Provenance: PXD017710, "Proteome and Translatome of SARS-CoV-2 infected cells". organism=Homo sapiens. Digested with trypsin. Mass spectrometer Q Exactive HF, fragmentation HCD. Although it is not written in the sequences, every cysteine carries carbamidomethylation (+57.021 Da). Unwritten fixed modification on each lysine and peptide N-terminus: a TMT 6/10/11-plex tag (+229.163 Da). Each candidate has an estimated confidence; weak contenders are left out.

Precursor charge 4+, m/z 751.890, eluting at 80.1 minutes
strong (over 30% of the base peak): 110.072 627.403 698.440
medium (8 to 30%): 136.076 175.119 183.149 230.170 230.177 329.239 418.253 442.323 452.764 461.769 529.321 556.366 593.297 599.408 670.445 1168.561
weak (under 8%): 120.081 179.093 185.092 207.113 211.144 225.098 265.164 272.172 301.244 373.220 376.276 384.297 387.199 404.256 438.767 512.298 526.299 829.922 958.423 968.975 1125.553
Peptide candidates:
- VINAAHSFYNGTTTLPISDEDRTPR, probability 99%
Mods: only the fixed ones
Intensity explained: 90%
Order not shown by the fragments: F8-N10, G11-L15, P16-D19, E20-D21
Annotation:
175.119 y1
272.172 y2
373.220 y3
529.321 y4
265.164 y4(2+)
387.199 y6(2+)
593.297 y10(2+)
829.922 y15(2+)
329.239 b1
442.323 b2
556.366 b3
627.403 b4
698.440 b5
418.253 b6(2+)
461.769 b7(2+)
512.298 y4-17
958.423 y8-17
1168.561 y10-17
452.764 b7-18(2+)
526.299 b8-18(2+)
301.244 a1
599.408 a4
670.445 a5
183.149 internal LP-28
211.144 internal LP
225.098 internal HS
110.072 imm H
120.081 imm F
136.076 imm Y
230.170 tag ion